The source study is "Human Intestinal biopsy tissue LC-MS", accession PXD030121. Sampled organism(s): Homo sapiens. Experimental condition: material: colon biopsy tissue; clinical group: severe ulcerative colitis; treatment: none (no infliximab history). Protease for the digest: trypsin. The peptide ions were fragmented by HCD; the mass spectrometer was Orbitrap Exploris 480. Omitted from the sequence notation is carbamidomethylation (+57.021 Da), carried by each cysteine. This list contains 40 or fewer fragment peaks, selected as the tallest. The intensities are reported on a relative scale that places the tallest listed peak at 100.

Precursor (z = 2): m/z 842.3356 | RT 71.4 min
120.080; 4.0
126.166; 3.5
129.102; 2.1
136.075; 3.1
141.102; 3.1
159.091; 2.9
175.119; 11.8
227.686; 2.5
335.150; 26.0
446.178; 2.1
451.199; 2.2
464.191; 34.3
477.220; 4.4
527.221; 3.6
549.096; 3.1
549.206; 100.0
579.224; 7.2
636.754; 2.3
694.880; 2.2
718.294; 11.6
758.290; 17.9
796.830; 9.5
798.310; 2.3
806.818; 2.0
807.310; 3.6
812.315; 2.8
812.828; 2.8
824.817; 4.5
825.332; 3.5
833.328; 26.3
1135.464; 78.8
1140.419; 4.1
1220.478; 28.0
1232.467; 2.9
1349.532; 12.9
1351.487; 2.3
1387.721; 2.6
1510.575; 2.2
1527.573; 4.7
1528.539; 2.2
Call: APGWDPLCWDECR with a sodium ion in place of a proton (+21.982 Da); the site is not settled 0.90
Protein: IgGFc-binding protein (FCGBP, Q9Y6R7); Species: Homo sapiens; Measured neutral mass: 1682.657 Da
Identified fragments: a2 = 141.10, immonium W = 159.09, y1 = 175.12, y2 = 335.15, y3-H2O = 446.18, y3 = 464.19, b5 = 549.21, y4 = 579.22, y11^2 = 758.29, y12-NH3^2 = 798.31, y12^2 = 806.82, p-H2O^2 = 833.33, y8 = 1135.46, b10 = 1220.48, b11 = 1349.53